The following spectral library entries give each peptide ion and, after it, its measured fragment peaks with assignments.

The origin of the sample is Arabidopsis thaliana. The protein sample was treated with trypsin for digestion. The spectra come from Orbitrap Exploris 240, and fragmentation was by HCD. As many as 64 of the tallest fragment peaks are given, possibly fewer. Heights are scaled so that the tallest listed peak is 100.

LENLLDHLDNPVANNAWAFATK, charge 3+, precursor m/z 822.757
110.07 ... 30 "immonium H", 120.08 ... 73 "immonium F", 129.10 ... 76 "y1-H2O", 130.09 ... 16 "y1-NH3", 136.08 ... 35,
147.11 ... 39 "y1", 157.10 ... 17, 159.09 ... 22 "immonium W", 169.13 ... 37, 188.14 ... 18,
189.14 ... 15, 201.12 ... 15, 204.14 ... 32, 211.14 ... 16, 212.10 ... 16,
215.14 ... 25 "a2", 226.59 ... 34, 233.13 ... 28, 243.14 ... 30 "b2", 248.16 ... 16 "y2",
251.15 ... 18, 261.12 ... 30, 303.15 ... 24, 317.22 ... 29, 332.16 ... 17,
357.18 ... 24 "b3", 366.15 ... 67, 466.27 ... 23 "y4", 533.27 ... 17, 537.30 ... 26 "y5",
543.29 ... 15, 579.30 ... 15, 589.29 ... 26, 607.29 ... 26, 614.33 ... 16,
637.83 ... 15 "b11²⁺", 656.40 ... 100, 678.33 ... 21, 723.39 ... 39 "y6", 727.44 ... 59,
794.43 ... 34 "y7", 805.40 ... 20, 806.39 ... 19, 840.52 ... 38, 908.48 ... 15,
911.56 ... 21, 919.47 ... 16, 935.47 ... 17, 958.53 ... 16, 968.58 ... 97,
1010.55 ... 17, 1022.51 ... 37 "y9", 1039.62 ... 76, 1063.55 ... 25 "b9", 1064.52 ... 25,
1076.53 ... 21 "y10-NH3", 1093.54 ... 73 "y10", 1110.65 ... 46, 1148.59 ... 22, 1160.58 ... 24 "b21²⁺",
1167.68 ... 81, 1177.59 ... 92 "b10", 1272.64 ... 19 "y12-NH3", 1280.77 ... 43
How sure: 0.99

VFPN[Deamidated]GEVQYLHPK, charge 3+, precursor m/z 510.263
110.07 ... 10 "immonium H", 116.07 ... 2, 120.08 ... 100 "immonium F", 121.08 ... 8, 129.10 ... 8 "y1-H2O",
130.09 ... 2 "y1-NH3", 136.08 ... 13 "immonium Y", 143.12 ... 2, 147.11 ... 7 "y1", 157.10 ... 4,
158.09 ... 2, 159.09 ... 2, 171.11 ... 2, 175.12 ... 7, 185.09 ... 2 "int. PN[Deamidated]-CO",
185.17 ... 2, 187.07 ... 2 "int. GE", 193.10 ... 2, 205.10 ... 2, 213.09 ... 4 "int. PN[Deamidated]",
219.15 ... 29 "a2", 226.16 ... 3 "y2-H2O", 226.58 ... 2, 233.17 ... 3, 244.17 ... 18 "y2",
246.13 ... 2, 247.15 ... 5 "b2", 270.11 ... 2 "int. PN[Deamidated]G", 302.10 ... 2 "int. N[Deamidated]GE", 381.14 ... 2,
381.23 ... 3 "y3", 399.15 ... 7 "int. PN[Deamidated]GE", 399.73 ... 3, 407.21 ... 2, 414.22 ... 3 "int. YLH",
428.22 ... 2 "y11³⁺", 466.73 ... 5, 470.22 ... 2, 494.31 ... 2 "y4", 498.23 ... 4,
515.25 ... 2, 536.27 ... 2, 593.29 ... 3 "y10²⁺", 595.26 ... 2, 596.24 ... 2,
625.83 ... 2, 626.29 ... 2, 629.26 ... 2, 641.34 ... 2, 641.83 ... 11 "y11²⁺",
650.29 ... 5, 657.38 ... 6 "y5", 768.41 ... 4 "y6-NH3", 769.40 ... 3, 785.43 ... 4 "y6",
799.37 ... 2, 871.43 ... 2, 873.47 ... 2, 884.51 ... 2 "y7", 902.43 ... 2,
1011.50 ... 2, 1039.48 ... 4, 1070.57 ... 2 "y9", 1185.59 ... 6 "y10"
How sure: 0.98